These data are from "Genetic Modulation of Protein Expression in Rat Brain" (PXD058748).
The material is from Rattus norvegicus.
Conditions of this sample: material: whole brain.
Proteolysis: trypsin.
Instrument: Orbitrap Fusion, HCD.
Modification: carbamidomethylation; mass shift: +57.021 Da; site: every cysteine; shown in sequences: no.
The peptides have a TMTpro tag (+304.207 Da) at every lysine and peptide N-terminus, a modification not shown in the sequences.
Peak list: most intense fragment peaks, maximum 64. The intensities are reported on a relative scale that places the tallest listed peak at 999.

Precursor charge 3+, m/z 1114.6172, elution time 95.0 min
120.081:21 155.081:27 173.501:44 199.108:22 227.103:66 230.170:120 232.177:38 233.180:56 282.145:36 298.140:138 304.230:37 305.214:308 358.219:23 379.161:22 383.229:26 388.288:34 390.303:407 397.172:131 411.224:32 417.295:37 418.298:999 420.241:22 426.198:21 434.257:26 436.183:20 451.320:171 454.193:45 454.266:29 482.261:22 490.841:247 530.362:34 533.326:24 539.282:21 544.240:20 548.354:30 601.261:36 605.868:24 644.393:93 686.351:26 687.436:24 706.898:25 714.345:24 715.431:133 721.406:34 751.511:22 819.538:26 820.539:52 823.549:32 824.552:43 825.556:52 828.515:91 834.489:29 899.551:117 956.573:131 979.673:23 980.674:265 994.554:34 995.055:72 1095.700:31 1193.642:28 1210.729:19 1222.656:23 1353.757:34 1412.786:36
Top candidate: IPEALAGPPSDFGLFLSDDDPKK, firm
PTMs: only the fixed ones
Formula: C135[13C]21H244N28[15N]6O45
Theoretical neutral mass: 3340.8376 Da
Error: -2.4 ppm
Bonds covered: 11 of 22
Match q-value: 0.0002
Protein match: Talin 1 (Tln1, G3V852)
Taxon: Rattus norvegicus
Neutral mass: 3340.830 Da
Order not shown by the fragments: P2-E3, P8-L16, S17-D18, P21-K22
Identified fragments: 120.081: Imm-F | 155.081: internal-GP | 199.108: internal-PE-CO | 227.103: internal-PE | 282.145: internal-PPS | 298.140: internal-PEA | 305.214: whole tag | 390.303: a1 | 397.172: internal-PPSD | 411.224: internal-PEAL | 418.298: b1 | 451.320: y1 | 482.261: internal-PEALA | 490.841: y3++ | 530.362: internal-PK | 539.282: internal-PEALAG | 544.240: internal-PPSDF | 548.354: y4++ | 601.261: internal-PPSDFG | 605.868: y5++ | 644.393: b3 | 687.436: a4 | 706.898: y7++ | 715.431: b4 | 828.515: b5 | 899.551: b6 | 956.573: b7 | 980.674: y3 | 1095.700: y4 | 1193.642: y16++ | 1210.729: y5 | 1412.786: y7